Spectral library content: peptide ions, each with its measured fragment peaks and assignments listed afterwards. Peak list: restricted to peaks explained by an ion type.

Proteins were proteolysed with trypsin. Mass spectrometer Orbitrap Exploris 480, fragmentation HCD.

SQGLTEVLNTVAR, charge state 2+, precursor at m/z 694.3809
102.055 26 imm(E)
175.119 11 y1
199.071 14 b2-NH3
216.097 48 b2
228.133 15 internal LN
273.119 52 b3
487.250 44 b5
560.314 21 y5
673.399 41 y6
772.467 34 y7
901.509 42 y8
1002.556 100 y9
1115.639 13 y10
1172.662 73 y11
Assignment confidence: 99%

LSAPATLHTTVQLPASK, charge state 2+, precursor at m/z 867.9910
234.144 21 y2
402.234 100 y4
515.318 12 y5
723.406 14 y14-H2O(2+)
732.414 84 y14(2+)
767.930 25 y15(2+)
768.434 29 y15(2+) M+1
811.449 12 y16(2+)
811.947 16 y16(2+) M+1
858.987 27 parent-H2O(2+)
859.491 34 parent-H2O(2+) M+1
944.541 23 y9
1081.599 44 y10
1194.680 14 y11
1220.664 20 b12
1333.750 38 b13
1463.812 11 y14
Assignment confidence: 99%

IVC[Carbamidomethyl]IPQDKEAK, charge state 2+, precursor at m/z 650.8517
129.102 10 y1-H2O
133.043 13 imm(C(cam))
147.113 4 y1
185.165 32 a2
213.159 17 b2
218.149 9 y2
226.118 3 internal PQ
246.127 15 internal C[Carbamidomethyl]I-CO
260.105 3 internal VC[Carbamidomethyl]
274.121 7 internal C[Carbamidomethyl]I
341.146 2 internal PQD
373.190 48 b3
408.215 5 y7(2+)
458.276 2 a4
469.237 4 internal PQDK
475.286 5 y4
486.275 4 b4
544.773 16 y9(2+)
590.314 3 y5
594.308 11 y10(2+)
598.283 4 internal PQDKE
669.320 5 internal PQDKEA
797.417 4 y7-H2O
815.424 100 y7
928.509 15 y8
1071.520 3 y9-NH3
1083.555 3 b9
1088.539 34 y9
1187.600 3 y10
Assignment confidence: 99%

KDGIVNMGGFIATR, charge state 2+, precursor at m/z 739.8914
120.081 64 imm(F)
175.119 60 y1
244.129 31 b2
721.405 67 y7
730.876 34 parent-H2O(2+)
731.384 52 parent-NH3(2+)
852.436 37 y8
966.481 98 y9
1065.546 100 y10
1350.679 38 y13
Assignment confidence: 99%